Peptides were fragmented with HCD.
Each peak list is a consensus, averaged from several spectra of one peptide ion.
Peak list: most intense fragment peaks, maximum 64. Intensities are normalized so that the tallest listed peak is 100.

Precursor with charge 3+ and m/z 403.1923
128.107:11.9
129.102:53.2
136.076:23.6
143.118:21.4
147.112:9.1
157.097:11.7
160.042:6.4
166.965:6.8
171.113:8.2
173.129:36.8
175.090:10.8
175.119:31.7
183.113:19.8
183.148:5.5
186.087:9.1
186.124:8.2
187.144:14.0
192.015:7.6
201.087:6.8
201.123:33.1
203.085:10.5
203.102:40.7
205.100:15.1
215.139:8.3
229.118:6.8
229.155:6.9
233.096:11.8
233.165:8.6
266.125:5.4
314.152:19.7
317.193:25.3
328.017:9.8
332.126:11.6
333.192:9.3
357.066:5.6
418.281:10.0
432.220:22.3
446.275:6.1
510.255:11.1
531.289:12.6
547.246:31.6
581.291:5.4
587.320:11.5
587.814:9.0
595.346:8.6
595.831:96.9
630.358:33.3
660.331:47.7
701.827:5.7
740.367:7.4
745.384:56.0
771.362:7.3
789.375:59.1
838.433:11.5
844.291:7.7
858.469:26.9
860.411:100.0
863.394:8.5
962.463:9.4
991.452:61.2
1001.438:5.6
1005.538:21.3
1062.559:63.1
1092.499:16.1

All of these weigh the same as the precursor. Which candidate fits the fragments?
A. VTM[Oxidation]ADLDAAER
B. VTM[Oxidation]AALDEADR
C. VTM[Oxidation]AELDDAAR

VTM[Oxidation]AELDDAAR, candidate C. Count the b and y ions that match: 4 for A, 4 for B and 8 for C.

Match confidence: almost certain
What each peak is: 175.12 [y1], 317.19 [y3], 432.22 [y4], 547.25 [y5], 660.33 [y6], 789.38 [y7], 860.41 [y8], 201.12 [b2], 771.36 [y7-H2O], 183.11 [b2-H2O], 173.13 [a2]